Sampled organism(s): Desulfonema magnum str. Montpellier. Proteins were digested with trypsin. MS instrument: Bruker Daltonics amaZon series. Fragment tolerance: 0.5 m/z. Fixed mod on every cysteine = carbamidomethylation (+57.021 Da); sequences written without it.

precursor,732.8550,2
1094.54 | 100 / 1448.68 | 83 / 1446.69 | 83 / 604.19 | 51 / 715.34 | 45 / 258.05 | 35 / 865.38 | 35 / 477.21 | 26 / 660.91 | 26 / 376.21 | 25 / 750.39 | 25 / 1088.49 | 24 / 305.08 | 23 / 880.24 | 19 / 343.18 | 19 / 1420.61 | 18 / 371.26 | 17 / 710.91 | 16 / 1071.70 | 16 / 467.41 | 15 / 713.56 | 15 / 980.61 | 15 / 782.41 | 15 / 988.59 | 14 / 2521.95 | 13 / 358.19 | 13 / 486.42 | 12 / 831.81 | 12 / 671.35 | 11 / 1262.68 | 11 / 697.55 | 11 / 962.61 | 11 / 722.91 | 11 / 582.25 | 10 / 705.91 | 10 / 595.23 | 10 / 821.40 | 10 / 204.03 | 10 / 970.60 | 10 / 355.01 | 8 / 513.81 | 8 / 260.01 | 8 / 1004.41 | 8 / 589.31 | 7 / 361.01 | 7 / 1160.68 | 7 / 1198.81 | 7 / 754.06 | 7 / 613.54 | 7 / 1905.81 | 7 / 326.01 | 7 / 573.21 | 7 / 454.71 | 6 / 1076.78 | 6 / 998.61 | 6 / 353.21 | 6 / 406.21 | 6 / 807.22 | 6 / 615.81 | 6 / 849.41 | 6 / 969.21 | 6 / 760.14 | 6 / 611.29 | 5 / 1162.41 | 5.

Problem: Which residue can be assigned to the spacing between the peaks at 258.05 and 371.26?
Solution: The difference is 113.21, which corresponds to leucine or isoleucine (L/I), residue mass 113.08.

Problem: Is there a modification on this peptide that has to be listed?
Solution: No, none.

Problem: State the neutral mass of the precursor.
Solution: Applying (m/z − 1.00728) × 2 yields 1463.695 Da.

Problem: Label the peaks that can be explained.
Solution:
ion	m/z
y2+	204.03
y3+	305.08
y4+	376.21
y5+	477.21
y7+	750.39
y8+	865.38
y9+	980.61
y10+	1094.54
y11++	604.19
y12++	660.91
b3+	258.05
b4+	371.26
b7+	715.34
b9+	988.59
b11+	1160.68
y4-H2O+	358.19
y6-NH3+	573.21
y11-H2O++	595.23
b4-H2O+	353.21
b5-H2O+	467.41
b6-H2O+	582.25
a4+	343.18

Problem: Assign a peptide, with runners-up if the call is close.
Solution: SGLINDDCITATGK [0.99]

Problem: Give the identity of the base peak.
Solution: m/z 1094.54 is labelled y10+, which refers to the last 10 residues (NDDCITATGK), charge 1+.